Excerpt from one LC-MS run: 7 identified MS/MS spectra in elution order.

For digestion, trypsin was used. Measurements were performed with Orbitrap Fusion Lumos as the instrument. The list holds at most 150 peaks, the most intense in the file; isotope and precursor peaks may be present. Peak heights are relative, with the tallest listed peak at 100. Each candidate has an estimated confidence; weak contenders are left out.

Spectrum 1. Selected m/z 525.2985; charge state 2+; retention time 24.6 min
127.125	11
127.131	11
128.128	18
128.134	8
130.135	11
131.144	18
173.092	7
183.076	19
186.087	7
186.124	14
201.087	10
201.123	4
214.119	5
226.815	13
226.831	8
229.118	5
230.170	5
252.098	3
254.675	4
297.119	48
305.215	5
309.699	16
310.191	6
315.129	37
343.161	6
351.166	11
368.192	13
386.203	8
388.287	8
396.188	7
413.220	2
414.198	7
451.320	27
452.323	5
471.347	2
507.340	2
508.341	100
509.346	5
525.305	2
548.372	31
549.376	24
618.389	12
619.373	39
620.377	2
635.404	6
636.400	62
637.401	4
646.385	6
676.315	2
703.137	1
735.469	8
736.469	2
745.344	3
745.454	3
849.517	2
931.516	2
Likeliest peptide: EANVQGK(+304.21)
Confidence: 99%
Mass error: -1.3 ppm
Matched peaks: 127.125 is tag reporter, 127.131 is tag reporter, 128.128 is tag reporter, 128.134 is tag reporter, 130.135 is tag reporter, 131.144 is tag reporter, 173.092 is a2, 183.076 is b2-H2O, 186.087 is internal-AN, 186.124 is internal-NV-CO, 201.087 is b2, 214.119 is internal-NV, 297.119 is b3-H2O, 305.215 is cleaved tag, 315.129 is b3, 386.203 is a4, 396.188 is b4-H2O, 414.198 is b4, 451.320 is y1, 452.323 is y1 iso1, 508.341 is y2, 509.346 is y2 iso1, 618.389 is y3-H2O, 619.373 is y3-NH3, 620.377 is y3-NH3 iso1, 636.400 is y3, 637.401 is y3 iso1, 735.469 is y4, 736.469 is y4 iso1, 849.517 is y5

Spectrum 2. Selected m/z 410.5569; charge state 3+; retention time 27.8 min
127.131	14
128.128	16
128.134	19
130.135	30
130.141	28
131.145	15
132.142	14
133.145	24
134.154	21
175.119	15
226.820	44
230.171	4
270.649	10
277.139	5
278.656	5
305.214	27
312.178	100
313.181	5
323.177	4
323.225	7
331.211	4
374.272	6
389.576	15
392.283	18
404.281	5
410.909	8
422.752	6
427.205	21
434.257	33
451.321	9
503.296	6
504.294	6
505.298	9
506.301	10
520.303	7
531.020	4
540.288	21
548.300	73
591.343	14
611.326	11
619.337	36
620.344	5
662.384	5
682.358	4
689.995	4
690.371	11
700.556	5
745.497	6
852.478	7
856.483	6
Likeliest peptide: (+304.21)-ENAALDHR
Confidence: 99%
Mass error: +0.3 ppm
Termini: one end was not made by the enzyme
Matched peaks: 127.131 is tag reporter, 128.128 is tag reporter, 128.134 is tag reporter, 130.135 is tag reporter, 130.141 is tag reporter, 131.145 is tag reporter, 132.142 is tag reporter, 133.145 is tag reporter, 134.154 is tag reporter, 175.119 is y1, 270.649 is y4^2, 305.214 is cleaved tag, 312.178 is y2, 313.181 is y2 iso1, 427.205 is y3, 434.257 is b1, 520.303 is a2, 540.288 is y4, 548.300 is b2, 591.343 is a3, 611.326 is y5, 619.337 is b3, 620.344 is b3 iso1, 682.358 is y6, 690.371 is b4

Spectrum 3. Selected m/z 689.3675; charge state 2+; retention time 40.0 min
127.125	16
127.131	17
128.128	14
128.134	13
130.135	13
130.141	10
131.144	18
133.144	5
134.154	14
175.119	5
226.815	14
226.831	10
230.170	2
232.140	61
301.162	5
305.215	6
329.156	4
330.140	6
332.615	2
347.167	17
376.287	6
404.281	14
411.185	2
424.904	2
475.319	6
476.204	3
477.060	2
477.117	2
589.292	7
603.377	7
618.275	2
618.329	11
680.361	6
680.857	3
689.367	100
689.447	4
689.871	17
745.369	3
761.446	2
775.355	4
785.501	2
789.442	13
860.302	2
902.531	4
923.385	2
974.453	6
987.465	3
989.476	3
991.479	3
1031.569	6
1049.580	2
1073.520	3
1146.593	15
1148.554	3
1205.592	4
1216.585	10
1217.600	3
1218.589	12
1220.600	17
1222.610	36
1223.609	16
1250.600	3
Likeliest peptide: (+304.21)-VAQGELEN(+0.98)GR
Confidence: 99%
Mass error: -1.2 ppm
Matched peaks: 127.125 is tag reporter, 127.131 is tag reporter, 128.128 is tag reporter, 128.134 is tag reporter, 130.135 is tag reporter, 130.141 is tag reporter, 131.144 is tag reporter, 133.144 is tag reporter, 134.154 is tag reporter, 175.119 is y1, 232.140 is y2, 305.215 is cleaved tag, 329.156 is y3-H2O, 330.140 is y3-NH3, 347.167 is y3, 376.287 is a1, 404.281 is b1, 475.319 is b2, 476.204 is y4, 589.292 is y5, 603.377 is b3, 680.361 is precursor-H2O^2, 680.857 is precursor-H2O^2 iso1, 689.367 is precursor^2, 689.871 is precursor^2 iso1, 761.446 is a5, 775.355 is y7, 789.442 is b5, 902.531 is b6, 974.453 is y9, 1031.569 is b7, 1146.593 is b8

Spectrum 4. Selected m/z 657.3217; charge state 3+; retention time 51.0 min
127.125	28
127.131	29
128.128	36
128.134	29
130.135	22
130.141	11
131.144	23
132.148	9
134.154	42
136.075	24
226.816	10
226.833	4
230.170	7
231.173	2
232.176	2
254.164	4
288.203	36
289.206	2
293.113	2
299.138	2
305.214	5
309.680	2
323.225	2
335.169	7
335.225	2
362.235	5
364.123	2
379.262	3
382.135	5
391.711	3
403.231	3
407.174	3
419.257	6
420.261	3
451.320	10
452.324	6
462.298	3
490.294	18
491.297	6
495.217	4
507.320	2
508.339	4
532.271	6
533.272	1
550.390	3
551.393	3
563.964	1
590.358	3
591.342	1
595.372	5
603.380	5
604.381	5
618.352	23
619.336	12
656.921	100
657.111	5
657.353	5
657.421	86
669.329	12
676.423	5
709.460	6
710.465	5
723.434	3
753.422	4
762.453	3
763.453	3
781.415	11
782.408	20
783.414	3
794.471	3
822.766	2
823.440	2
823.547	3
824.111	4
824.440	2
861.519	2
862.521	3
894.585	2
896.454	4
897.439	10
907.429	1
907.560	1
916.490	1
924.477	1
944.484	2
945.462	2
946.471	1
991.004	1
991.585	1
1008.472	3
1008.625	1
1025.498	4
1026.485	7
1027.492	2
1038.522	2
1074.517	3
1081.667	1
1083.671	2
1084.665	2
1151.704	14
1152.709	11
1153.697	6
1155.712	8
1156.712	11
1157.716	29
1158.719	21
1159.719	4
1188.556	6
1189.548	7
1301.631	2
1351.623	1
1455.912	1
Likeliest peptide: (+304.21)-GQQYYEN(+0.98)LHEDIR
Confidence: 98%
Mass error: -3.5 ppm
Matched peaks: 127.125 is tag reporter, 127.131 is tag reporter, 128.128 is tag reporter, 128.134 is tag reporter, 130.135 is tag reporter, 130.141 is tag reporter, 131.144 is tag reporter, 132.148 is tag reporter, 134.154 is tag reporter, 136.075 is immonium Y, 288.203 is y2, 289.206 is y2 iso1, 293.113 is internal-YE, 305.214 is cleaved tag, 335.169 is y5^2, 362.235 is b1, 364.123 is internal-HED-H2O, 382.135 is internal-HED, 391.711 is y6^2, 403.231 is y3, 462.298 is a2, 490.294 is b2, 491.297 is b2 iso1, 495.217 is internal-EN(+0.98)LH, 532.271 is y4, 533.272 is y4 iso1, 590.358 is a3, 618.352 is b3, 669.329 is y5, 753.422 is a4, 781.415 is b4, 782.408 is y6, 783.414 is y6 iso1, 897.439 is y7, 944.484 is b5, 1008.472 is y8-H2O, 1026.485 is y8, 1027.492 is y8 iso1, 1188.556 is b7, 1189.548 is y9, 1301.631 is b8

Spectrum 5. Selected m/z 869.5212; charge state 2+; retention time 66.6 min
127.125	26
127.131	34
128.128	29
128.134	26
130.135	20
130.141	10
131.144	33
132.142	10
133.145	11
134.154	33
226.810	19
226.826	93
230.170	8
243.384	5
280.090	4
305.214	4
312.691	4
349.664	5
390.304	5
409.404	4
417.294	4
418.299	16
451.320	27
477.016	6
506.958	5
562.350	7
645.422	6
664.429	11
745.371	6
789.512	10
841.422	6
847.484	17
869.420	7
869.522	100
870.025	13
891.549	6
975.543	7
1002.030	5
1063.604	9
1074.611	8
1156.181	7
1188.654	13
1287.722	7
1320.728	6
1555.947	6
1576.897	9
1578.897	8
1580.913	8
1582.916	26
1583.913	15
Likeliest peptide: (+304.21)-LGSLGDQVNVK(+304.21)
Confidence: 99%
Mass error: -0.2 ppm
Termini: one end was not made by the enzyme
Matched peaks: 127.125 is tag reporter, 127.131 is tag reporter, 128.128 is tag reporter, 128.134 is tag reporter, 130.135 is tag reporter, 130.141 is tag reporter, 131.144 is tag reporter, 132.142 is tag reporter, 133.145 is tag reporter, 134.154 is tag reporter, 305.214 is cleaved tag, 390.304 is a1, 418.299 is b1, 451.320 is y1, 562.350 is b3, 664.429 is y3, 847.484 is b6, 869.522 is precursor^2, 870.025 is precursor^2 iso1, 891.549 is y5, 975.543 is b7, 1063.604 is y7, 1074.611 is b8, 1188.654 is b9, 1287.722 is b10

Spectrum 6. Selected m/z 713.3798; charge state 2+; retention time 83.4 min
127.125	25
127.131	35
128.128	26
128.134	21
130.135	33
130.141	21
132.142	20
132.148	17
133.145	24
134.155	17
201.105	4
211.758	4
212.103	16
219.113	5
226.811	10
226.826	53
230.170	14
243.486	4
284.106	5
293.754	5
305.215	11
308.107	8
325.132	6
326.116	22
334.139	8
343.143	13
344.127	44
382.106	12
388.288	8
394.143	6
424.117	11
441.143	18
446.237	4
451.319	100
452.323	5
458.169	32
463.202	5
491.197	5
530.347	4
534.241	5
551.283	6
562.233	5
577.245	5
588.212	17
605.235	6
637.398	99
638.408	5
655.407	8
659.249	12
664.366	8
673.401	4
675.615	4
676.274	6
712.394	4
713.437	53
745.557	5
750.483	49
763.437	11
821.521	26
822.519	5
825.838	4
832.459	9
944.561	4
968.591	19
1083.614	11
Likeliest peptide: NPMDFALWK(+304.21)
Confidence: 99%
Mass error: +0.2 ppm
Matched peaks: 127.125 is tag reporter, 127.131 is tag reporter, 128.128 is tag reporter, 128.134 is tag reporter, 130.135 is tag reporter, 130.141 is tag reporter, 132.142 is tag reporter, 132.148 is tag reporter, 133.145 is tag reporter, 134.155 is tag reporter, 212.103 is b2, 219.113 is internal-FA, 305.215 is cleaved tag, 325.132 is b3-H2O, 326.116 is b3-NH3, 334.139 is internal-DFA, 343.143 is b3, 344.127 is internal-PMD, 394.143 is internal-MDF, 441.143 is b4-NH3, 451.319 is y1, 452.323 is y1 iso1, 458.169 is b4, 491.197 is internal-PMDF, 562.233 is internal-PMDFA, 577.245 is a5, 588.212 is b5-NH3, 605.235 is b5, 637.398 is y2, 638.408 is y2 iso1, 659.249 is b6-NH3, 676.274 is b6, 750.483 is y3, 821.521 is y4, 822.519 is y4 iso1, 968.591 is y5, 1083.614 is y6

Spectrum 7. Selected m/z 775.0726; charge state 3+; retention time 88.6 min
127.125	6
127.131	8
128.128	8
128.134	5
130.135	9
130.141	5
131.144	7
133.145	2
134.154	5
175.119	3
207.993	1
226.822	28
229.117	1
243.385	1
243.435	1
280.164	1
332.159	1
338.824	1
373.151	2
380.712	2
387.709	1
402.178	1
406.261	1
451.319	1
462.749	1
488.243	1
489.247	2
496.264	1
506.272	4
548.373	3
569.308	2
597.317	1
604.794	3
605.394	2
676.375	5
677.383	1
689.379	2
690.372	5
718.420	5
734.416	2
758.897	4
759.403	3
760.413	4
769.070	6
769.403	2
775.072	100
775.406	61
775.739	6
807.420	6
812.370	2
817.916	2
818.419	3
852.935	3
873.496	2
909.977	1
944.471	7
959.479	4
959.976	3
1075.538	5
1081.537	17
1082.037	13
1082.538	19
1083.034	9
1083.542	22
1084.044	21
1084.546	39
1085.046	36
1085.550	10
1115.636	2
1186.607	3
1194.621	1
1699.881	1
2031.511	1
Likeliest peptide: (+304.21)-TGPEAILELEHMGLPFSR with a sodium ion in place of a proton (+21.982 Da); the site is not settled
Confidence: 90%
Matched peaks: 127.125 is tag reporter, 127.131 is tag reporter, 128.128 is tag reporter, 128.134 is tag reporter, 130.135 is tag reporter, 130.141 is tag reporter, 131.144 is tag reporter, 133.145 is tag reporter, 134.154 is tag reporter, 175.119 is y1, 332.159 is internal-PFS, 406.261 is b1, 489.247 is y4-NH3, 506.272 is y4, 676.375 is y6, 677.383 is y6 iso1, 689.379 is b4, 758.897 is b11^2, 759.403 is b11^2 iso1, 760.413 is b5, 769.070 is precursor-H2O^3, 769.403 is precursor-H2O^3 iso1, 775.072 is precursor^3, 775.406 is precursor^3 iso1, 775.739 is precursor^3 iso2, 807.420 is y7, 817.916 is y14^2, 818.419 is y14^2 iso1, 852.935 is b13^2, 873.496 is b6, 944.471 is y8, 959.479 is y17^2, 959.976 is y17^2 iso1, 1186.607 is y10